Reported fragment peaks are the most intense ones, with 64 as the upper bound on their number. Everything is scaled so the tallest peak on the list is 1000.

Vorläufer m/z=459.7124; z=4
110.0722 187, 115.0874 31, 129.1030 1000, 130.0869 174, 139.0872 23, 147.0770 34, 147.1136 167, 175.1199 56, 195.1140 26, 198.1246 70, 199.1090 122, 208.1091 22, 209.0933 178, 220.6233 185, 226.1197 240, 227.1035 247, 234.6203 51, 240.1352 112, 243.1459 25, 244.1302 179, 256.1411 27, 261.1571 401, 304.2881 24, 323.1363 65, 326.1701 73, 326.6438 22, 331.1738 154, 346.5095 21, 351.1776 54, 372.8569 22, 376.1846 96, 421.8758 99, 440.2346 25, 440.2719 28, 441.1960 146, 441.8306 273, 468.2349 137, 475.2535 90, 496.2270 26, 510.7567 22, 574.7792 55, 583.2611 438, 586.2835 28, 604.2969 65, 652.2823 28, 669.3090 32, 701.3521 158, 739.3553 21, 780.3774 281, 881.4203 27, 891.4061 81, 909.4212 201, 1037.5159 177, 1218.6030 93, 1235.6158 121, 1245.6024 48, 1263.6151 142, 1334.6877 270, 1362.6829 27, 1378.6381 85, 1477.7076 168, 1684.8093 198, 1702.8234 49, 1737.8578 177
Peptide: SSRHDS[Phospho]KEKPEVDNK (0.98)
Modifications: phosphorylation on S6; Theoretical neutral mass: 1834.8211 Da; Share of listed intensity explained: 67%; Bond coverage: 9 of 14; Residues the ladder does not order: S1-R3, S6-K9
Annotated peaks:
immonium H: 110.0722
y1-H2O: 129.1030
y1-NH3: 130.0869
a2: 147.0770
y1: 147.1136
internal-PE-CO: 199.1090
internal-PE-H2O: 209.0933
internal-PE: 227.1035
b4^2+: 234.6203
y2-H2O: 243.1459
y2-NH3: 244.1302
y2: 261.1571
internal-PEV: 326.1701
b6-H3PO4^2+: 326.6438
b3: 331.1738
y6^2+: 351.1776
y3: 376.1846
a4: 440.2346
internal-PEVD: 441.1960
b4: 468.2349
y4: 475.2535
internal-SRHD: 496.2270
b5: 583.2611
y5-H2O: 586.2835
y5: 604.2969
b6-H3PO4: 652.2823
y6: 701.3521
b13-H3PO4^2+: 739.3553
b7-H3PO4: 780.3774
b8-H3PO4: 909.4212
b9-H3PO4: 1037.5159
b11-H3PO4: 1263.6151
b12-H3PO4: 1362.6829
b13-H3PO4: 1477.7076

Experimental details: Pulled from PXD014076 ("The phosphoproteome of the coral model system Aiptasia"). The sample comes from Exaiptasia diaphana. Phosphoproteomics of the sea anemone Aiptasia comparing aposymbiotic (symbiont-free) and symbiotic anemones. Experimental condition: material: whole anemones; extract: TiO2 phosphopeptide enrichment after high pH fractionation. Digestion enzyme: trypsin. These are deconvoluted peaks, so an ion of higher charge, the precursor included, can appear at its 1+ m/z.